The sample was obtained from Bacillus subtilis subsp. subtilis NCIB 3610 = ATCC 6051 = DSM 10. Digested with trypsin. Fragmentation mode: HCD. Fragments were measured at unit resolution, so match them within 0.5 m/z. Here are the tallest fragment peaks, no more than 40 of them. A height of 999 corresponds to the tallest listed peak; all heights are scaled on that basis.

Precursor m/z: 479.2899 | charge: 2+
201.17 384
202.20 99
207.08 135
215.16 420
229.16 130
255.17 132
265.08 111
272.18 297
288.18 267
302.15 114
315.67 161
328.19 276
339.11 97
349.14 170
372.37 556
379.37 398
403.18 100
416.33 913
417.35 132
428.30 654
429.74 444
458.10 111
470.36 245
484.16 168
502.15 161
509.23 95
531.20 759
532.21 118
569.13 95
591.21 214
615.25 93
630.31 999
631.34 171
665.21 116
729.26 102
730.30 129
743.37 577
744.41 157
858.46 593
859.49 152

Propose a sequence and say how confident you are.
VDIVDLRK
Estimated confidence: near certain, 99%

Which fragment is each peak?
215.16 b2
315.67 y5^2+
328.19 b3
372.37 y6^2+
416.33 y3
417.35 y3 isotope
429.74 y7^2+
470.36 precursor-18^2+
531.20 y4
532.21 y4 isotope
630.31 y5
631.34 y5 isotope
743.37 y6
744.41 y6 isotope
858.46 y7
859.49 y7 isotope

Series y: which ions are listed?
y3, y4, y5, y6 and y7.

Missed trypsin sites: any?
Missed cleavages: 1; C-terminal to R7.

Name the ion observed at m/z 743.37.
Ion: y6. m/z: 743.37. Corresponds to the last 6 residues (IVDLRK), charge 1+.

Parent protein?
Phosphate import ATP-binding protein PstB 1 (pstB1, P46342), residues 87 to 94.